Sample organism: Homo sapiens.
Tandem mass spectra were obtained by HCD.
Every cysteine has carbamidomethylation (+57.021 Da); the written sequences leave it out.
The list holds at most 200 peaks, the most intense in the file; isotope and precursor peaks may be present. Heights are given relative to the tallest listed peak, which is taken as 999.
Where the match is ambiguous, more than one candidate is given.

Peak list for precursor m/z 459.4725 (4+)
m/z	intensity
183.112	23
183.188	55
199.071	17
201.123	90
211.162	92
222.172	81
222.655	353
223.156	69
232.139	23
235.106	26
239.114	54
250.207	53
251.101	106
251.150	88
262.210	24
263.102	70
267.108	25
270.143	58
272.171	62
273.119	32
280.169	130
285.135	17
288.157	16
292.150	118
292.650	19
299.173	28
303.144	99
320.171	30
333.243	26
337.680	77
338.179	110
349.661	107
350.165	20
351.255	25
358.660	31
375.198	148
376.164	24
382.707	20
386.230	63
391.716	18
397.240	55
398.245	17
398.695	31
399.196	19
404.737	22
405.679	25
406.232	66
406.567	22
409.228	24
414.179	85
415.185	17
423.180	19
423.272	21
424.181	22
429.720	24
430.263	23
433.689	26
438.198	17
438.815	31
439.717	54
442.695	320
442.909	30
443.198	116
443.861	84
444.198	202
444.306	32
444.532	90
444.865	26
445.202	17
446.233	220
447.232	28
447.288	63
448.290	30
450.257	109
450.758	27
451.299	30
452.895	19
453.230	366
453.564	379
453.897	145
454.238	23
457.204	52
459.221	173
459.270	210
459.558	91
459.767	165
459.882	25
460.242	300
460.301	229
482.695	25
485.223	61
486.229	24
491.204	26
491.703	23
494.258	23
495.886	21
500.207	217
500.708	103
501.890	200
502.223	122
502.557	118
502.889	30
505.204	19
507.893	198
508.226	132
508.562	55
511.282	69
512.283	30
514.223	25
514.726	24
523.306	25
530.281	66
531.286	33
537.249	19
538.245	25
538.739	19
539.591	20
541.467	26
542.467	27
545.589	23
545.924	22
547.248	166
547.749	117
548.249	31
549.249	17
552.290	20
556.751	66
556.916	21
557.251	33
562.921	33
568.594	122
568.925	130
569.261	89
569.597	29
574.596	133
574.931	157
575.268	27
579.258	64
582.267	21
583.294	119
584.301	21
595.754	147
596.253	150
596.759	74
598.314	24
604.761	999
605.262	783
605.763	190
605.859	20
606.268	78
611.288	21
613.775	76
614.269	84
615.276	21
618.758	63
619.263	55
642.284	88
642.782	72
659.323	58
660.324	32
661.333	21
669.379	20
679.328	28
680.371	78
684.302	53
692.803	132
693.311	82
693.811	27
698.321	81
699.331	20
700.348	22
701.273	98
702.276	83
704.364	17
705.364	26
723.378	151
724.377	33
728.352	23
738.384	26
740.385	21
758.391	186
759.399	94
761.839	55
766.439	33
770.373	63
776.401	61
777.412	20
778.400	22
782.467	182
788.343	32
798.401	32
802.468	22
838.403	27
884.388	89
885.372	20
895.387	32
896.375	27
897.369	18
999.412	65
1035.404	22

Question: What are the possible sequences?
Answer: LSLHTGNLDGEDHAAER
Match confidence: very high
Lower-ranked matches: none close

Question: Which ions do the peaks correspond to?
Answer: [(183.112, "b2-H2O"), (201.123, "b2"), (273.119, "int TGN"), (292.150, "y5++"), (292.650, "y5++ iso1"), (320.171, "int SLH-H2O"), (338.179, "int SLH"), (349.661, "y6++"), (350.165, "y6++ iso1"), (375.198, "y3"), (414.179, "y7++"), (415.185, "int LDGE"), (433.689, "y8-H2O++"), (442.695, "y8++"), (443.198, "y8++ iso1"), (446.233, "y4"), (447.232, "y4 iso1"), (491.204, "y9-H2O++"), (491.703, "y9-H2O++ iso1"), (500.207, "y9++"), (500.708, "y9++ iso1"), (507.893, "y14+++"), (508.226, "y14+++ iso1"), (508.562, "y14+++ iso2"), (545.589, "y15+++"), (545.924, "y15+++ iso1"), (556.751, "y10++"), (557.251, "y10++ iso1"), (574.596, "y16+++"), (574.931, "y16+++ iso1"), (575.268, "y16+++ iso2"), (583.294, "y5"), (584.301, "y5 iso1"), (604.761, "y11-H2O++"), (605.262, "y11-H2O++ iso1"), (605.763, "y11-H2O++ iso2"), (606.268, "y11-H2O++ iso3"), (613.775, "y11++"), (642.284, "y12++"), (642.782, "y12++ iso1"), (684.302, "y13-NH3++"), (692.803, "y13++"), (693.311, "y13++ iso1"), (693.811, "y13++ iso2"), (698.321, "y6"), (699.331, "y6 iso1"), (705.364, "b7-H2O"), (723.378, "b7"), (724.377, "b7 iso1"), (884.388, "y8"), (999.412, "y9")]